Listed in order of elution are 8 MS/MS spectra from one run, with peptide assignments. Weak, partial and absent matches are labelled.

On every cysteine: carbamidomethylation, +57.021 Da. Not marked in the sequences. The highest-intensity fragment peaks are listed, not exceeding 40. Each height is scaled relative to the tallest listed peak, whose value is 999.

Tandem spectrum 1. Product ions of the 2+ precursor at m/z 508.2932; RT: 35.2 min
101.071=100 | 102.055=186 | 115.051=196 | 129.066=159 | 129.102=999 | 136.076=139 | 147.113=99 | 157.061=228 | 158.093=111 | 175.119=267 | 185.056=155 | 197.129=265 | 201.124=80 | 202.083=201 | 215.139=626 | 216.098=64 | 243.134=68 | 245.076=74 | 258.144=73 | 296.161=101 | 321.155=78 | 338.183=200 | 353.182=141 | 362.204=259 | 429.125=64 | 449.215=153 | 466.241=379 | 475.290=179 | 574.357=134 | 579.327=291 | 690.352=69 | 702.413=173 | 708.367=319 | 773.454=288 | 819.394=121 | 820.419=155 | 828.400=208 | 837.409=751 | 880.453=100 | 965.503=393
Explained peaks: 129.102 = y1-H2O, 215.139 = a2, 773.454 = y8, 362.204 = y3, 102.055 = a1, 475.290 = y4, 702.413 = y7, 353.182 = b4-H2O, 574.357 = y5, 296.161 = b3-H2O, 101.071 = imm(Q), 147.113 = y1, 258.144 = y2-NH3, 243.134 = b2
Peptide call: EIAGAVLSQK, probability 0.99
Precursor error: +0.9 ppm; From protein: UDP-N-acetylmuramoyl-tripeptide--D-alanyl-D-alanine ligase (murF, A0AAE6IUV5)
Probably mixed in: SNEDLKEEIQYR, charge 3, m/z 508.58; its peaks: 175.119 = y1, 202.083 = b2, 338.183 = y2, 466.241 = y3, 579.327 = y4, 708.367 = y5, 837.409 = y6, 965.503 = y7

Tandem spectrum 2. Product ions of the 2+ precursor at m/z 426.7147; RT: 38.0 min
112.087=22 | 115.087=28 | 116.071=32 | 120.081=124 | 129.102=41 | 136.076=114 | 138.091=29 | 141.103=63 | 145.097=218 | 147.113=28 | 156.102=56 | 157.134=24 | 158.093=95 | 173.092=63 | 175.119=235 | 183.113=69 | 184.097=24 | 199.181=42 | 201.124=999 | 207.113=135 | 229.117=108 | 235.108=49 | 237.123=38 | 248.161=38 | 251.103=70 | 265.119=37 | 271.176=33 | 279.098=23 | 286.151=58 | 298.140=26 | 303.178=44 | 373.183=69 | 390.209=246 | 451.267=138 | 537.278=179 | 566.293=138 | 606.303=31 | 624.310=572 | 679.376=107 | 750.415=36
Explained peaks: 201.124 = a2, 624.310 = y6, 390.209 = y4, 175.119 = y1, 537.278 = y5, 207.113 = int(SF-CO), 120.081 = imm(F), 229.117 = b2, 158.093 = y1-NH3, 373.183 = y4-NH3, 286.151 = y3-NH3, 235.108 = int(SF), 303.178 = y3, 606.303 = y6-H2O, 298.140 = b3-H2O, 112.087 = imm(R-NH3)
Peptide call: DLSFSGAR, probability 0.98
Precursor error: +1.3 ppm
Probably mixed in: TAIDYIR, charge 2, m/z 426.24; its peaks: 173.092 = b2, 451.267 = y3, 566.293 = y4, 679.376 = y5, 750.415 = y6

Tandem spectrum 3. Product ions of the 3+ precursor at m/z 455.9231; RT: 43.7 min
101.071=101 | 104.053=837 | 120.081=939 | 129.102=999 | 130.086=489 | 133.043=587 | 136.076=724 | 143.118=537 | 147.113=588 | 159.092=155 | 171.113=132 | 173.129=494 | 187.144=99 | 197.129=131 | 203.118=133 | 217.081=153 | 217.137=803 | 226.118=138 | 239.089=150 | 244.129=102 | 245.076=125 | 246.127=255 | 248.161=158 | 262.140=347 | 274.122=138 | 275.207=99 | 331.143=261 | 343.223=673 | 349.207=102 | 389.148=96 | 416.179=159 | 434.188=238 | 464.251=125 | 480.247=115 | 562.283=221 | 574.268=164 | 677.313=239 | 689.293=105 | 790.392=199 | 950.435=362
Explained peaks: 129.102 = y1-H2O, 120.081 = imm(F), 136.076 = imm(Y), 147.113 = y1, 130.086 = y1-NH3, 226.118 = b3-NH3, 464.251 = y4
Peptide call: KGGTFLLNAPYGK, probability 0.60 / something else, probability 0.40
Probably mixed in: MLGLCLDKGDDK, charge 3, m/z 455.56; its peaks: 262.140 = y2, 434.188 = y4, 562.283 = y5, 677.313 = y6, 790.392 = y7

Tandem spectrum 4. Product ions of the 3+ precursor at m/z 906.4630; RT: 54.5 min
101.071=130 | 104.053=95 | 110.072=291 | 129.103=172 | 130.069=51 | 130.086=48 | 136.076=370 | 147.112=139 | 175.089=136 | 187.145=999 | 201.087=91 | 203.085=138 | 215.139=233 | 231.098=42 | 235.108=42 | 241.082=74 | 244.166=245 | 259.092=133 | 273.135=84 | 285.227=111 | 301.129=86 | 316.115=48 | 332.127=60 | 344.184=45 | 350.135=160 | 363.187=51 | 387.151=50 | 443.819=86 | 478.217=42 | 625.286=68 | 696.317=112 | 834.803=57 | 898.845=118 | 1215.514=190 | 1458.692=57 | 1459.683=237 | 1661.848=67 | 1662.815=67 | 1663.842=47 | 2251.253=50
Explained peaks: 187.145 = a2, 136.076 = imm(Y), 110.072 = imm(H), 215.139 = b2, 129.103 = y1-H2O, 350.135 = int(FDS), 147.112 = y1, 259.092 = int(EE), 101.071 = imm(Q), 696.317 = y6, 201.087 = int(AE), 301.129 = int(YH), 273.135 = int(YH-CO), 241.082 = int(EE-H2O), 625.286 = y5, 1661.848 = y15, 332.127 = int(FDS-H2O), 363.187 = y3, 130.069 = y2-NH3^2+, 387.151 = int(AAED), 130.086 = y1-NH3, 316.115 = int(AED), 344.184 = b3, 231.098 = y4-NH3^2+, 478.217 = y4
Peptide call: TIEELGIYHPIAAEDKQIAFDSEK, probability 0.90
Precursor error: +2.8 ppm; From protein: Small ribosomal subunit protein bS16 (rpsP, A0A0B7GYM5)

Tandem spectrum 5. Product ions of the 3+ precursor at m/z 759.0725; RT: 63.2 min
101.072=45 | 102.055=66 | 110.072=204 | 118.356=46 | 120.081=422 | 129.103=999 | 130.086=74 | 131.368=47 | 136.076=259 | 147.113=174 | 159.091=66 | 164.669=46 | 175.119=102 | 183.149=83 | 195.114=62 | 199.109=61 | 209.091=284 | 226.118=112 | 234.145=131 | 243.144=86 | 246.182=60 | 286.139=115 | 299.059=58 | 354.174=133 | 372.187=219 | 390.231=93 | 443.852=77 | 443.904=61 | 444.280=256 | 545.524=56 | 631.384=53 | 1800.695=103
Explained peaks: 129.103 = y1-H2O, 120.081 = imm(F), 372.187 = b3, 147.113 = y1, 354.174 = b3-H2O, 234.145 = y2, 226.118 = b2-NH3, 390.231 = y4, 243.144 = b2, 130.086 = y1-NH3, 159.091 = imm(W), 102.055 = imm(E), 631.384 = y6, 101.072 = imm(Q)
Peptide call: NKEPLTEEEIKFWIQGVSK, probability 0.90
Precursor error: +2.7 ppm; From protein: thymidine phosphorylase (FUT82_12420, A0AAE6IV10)

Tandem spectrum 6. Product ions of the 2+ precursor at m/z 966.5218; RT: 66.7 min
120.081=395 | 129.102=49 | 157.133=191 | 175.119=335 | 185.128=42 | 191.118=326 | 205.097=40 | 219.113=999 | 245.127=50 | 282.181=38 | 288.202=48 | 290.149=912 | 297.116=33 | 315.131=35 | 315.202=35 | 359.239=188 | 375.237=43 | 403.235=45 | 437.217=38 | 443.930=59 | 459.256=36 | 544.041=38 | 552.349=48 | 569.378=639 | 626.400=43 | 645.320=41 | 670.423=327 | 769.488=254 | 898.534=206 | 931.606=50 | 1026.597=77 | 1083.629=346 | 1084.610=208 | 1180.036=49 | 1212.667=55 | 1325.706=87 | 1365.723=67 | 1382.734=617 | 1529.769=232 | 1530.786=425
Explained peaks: 219.113 = b2, 290.149 = b3, 569.378 = y5, 1382.734 = y13, 120.081 = imm(F), 1083.629 = y10, 175.119 = y1, 670.423 = y6, 191.118 = a2, 769.488 = y7, 898.534 = y8, 157.133 = int(AI-CO), 359.239 = y3, 1325.706 = y12, 1026.597 = y9, 1365.723 = y13-NH3, 288.202 = y2, 552.349 = y5-NH3, 403.235 = b4, 375.237 = a4, 185.128 = int(AI), 205.097 = int(FG), 282.181 = int(PIA), 315.131 = int(GQE), 297.116 = int(GQE-H2O)
Peptide call: AFAIFGNQGQEVTPIAIR, probability 0.99
Precursor error: +1.3 ppm

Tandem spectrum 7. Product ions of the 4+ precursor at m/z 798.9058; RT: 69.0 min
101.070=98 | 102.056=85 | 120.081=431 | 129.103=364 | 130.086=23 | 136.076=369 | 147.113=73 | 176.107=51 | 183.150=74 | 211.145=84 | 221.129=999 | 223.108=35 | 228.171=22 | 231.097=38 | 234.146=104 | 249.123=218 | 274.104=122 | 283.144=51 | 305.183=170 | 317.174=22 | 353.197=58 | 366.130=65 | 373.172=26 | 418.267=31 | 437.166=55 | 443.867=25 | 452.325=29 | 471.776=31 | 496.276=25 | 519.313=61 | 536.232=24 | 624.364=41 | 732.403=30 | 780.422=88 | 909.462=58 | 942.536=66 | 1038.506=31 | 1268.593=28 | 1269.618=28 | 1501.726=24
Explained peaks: 221.129 = a2, 120.081 = imm(F), 136.076 = imm(Y), 129.103 = y1-H2O, 249.123 = b2, 305.183 = y3, 274.104 = int(SDA), 234.146 = y2, 780.422 = y7, 102.056 = imm(E), 211.145 = int(PL), 183.150 = int(PL-CO), 147.113 = y1, 366.130 = int(YSD), 519.313 = y5, 909.462 = y8, 437.166 = int(YSDA), 231.097 = int(TE), 1038.506 = y9, 418.267 = y4, 452.325 = int(KPLL), 1268.593 = y11, 373.172 = int(DKE), 496.276 = int(PLLGD), 130.086 = y1-NH3, 228.171 = int(VK)
Peptide call: TFYSDAVKPLLGDKEFLTEEEFNTIASK, probability 0.90
Precursor error: +0.8 ppm

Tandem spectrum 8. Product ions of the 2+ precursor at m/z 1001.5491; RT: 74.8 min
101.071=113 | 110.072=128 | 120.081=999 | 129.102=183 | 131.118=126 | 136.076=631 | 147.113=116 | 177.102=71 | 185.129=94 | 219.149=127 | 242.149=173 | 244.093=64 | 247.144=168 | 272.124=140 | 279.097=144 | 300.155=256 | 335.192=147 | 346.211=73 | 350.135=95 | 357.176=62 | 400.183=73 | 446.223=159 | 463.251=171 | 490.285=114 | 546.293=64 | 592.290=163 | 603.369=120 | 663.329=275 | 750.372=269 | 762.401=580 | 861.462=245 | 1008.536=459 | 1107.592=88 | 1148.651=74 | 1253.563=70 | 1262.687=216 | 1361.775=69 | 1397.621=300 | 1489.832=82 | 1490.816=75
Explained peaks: 120.081 = imm(F), 1262.687 = y11, 129.102 = y1-H2O, 242.149 = b2, 272.124 = int(DGV), 603.369 = y5, 147.113 = y1, 490.285 = y4, 101.071 = imm(Q), 1489.832 = y13, 1148.651 = y10, 400.183 = int(QDGV), 1361.775 = y12, 357.176 = b3
Peptide call: LQDGVQVNADLFVLTLEK, probability 0.99
Precursor error: +2.7 ppm
Probably mixed in: LADLEAHPENYSGFYDAVFVVAEQSTK, charge 3, m/z 1000.81; its peaks: 185.129 = b2, 300.155 = b3, 335.192 = y3, 463.251 = y4, 592.290 = y5, 663.329 = y6, 750.372 = b7, 762.401 = y7, 861.462 = y8, 1008.536 = y9, 1397.621 = b13

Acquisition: Experimental condition: material: cell pellet. The protein sample was treated with trypsin for digestion. Run on Q Exactive.